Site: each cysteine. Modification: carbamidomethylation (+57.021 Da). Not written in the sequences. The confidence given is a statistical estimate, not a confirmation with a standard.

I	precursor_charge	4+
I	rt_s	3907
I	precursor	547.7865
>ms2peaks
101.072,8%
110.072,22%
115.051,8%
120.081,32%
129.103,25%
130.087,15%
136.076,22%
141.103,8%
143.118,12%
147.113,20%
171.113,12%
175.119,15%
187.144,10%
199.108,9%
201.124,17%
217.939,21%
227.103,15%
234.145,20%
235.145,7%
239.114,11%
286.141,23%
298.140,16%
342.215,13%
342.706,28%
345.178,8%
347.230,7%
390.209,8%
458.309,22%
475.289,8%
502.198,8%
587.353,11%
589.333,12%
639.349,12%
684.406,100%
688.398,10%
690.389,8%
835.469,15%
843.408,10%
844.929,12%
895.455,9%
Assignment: IGDLTSK(+114.04)NCHLFVNLQSK, probability 99%
Mods: a diglycine remnant of ubiquitin on K7; Chemical formula: C94H154N28O30S; Theoretical neutral mass: 2187.1106 Da; Intensity explained: 40%; Cleavages seen: 10 of 17; Residues the ladder does not order: I1-G2, S6-L11, L15-Q16
Peak identities:
ion	m/z
immonium Q	101.072
immonium H	110.072
immonium F	120.081
y1-H2O	129.103
y1-NH3	130.087
a2	143.118
y1	147.113
b2	171.113
y2	234.145
b3	286.141
y3-NH3	345.178
y4	475.289
y5	589.333
y6	688.398
y7	835.469
y13(2+)	844.929
y14(2+)	895.455

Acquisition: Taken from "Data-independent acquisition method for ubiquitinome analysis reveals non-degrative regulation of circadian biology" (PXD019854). The biological source of the sample is Homo sapiens. Experimental condition: strain: U2OS; material: cells; treatment: MG132 (proteasome inhibitor); dose: 10 µM; time: 4 h; medium: DMEM with 10% fetal bovine serum; extract: diGly (K-ε-GG) antibody enrichment; fraction: pool P2. Proteolysis: trypsin. Mass spectrometer Q Exactive, fragmentation HCD.